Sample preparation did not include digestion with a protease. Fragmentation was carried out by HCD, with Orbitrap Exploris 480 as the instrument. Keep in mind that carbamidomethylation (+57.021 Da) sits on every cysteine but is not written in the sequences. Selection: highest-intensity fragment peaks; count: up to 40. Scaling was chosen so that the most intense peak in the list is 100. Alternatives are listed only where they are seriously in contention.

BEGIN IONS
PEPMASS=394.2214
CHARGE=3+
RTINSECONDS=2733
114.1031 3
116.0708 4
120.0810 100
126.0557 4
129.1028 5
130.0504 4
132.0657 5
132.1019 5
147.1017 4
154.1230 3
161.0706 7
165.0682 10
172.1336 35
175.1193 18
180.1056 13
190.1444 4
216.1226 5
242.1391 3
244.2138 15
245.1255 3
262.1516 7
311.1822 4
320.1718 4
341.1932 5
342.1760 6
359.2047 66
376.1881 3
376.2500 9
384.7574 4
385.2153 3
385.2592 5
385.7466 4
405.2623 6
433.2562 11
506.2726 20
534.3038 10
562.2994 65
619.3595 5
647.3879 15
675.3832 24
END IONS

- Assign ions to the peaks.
  120.0810: imm(F)
175.1193: y1
180.1056: y3^2+
245.1255: y2-17
262.1516: y2
320.1718: b2
341.1932: y3-18
342.1760: y3-17
359.2047: y3
405.2623: a3
433.2562: b3
506.2726: y4
534.3038: a4
562.2994: b4
619.3595: y5
647.3879: a5
675.3832: b5

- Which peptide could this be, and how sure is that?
  RYIEIFPSR (99%)

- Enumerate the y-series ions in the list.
  y1, y2, y3, y4 and y5.

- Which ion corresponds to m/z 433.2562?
  You are looking at b3 at m/z 433.2562, which corresponds to the first 3 residues (RYI), charge 1+.

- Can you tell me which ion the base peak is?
  The ion imm(F) gives the peak at m/z 120.0810; it corresponds to the immonium ion of phenylalanine.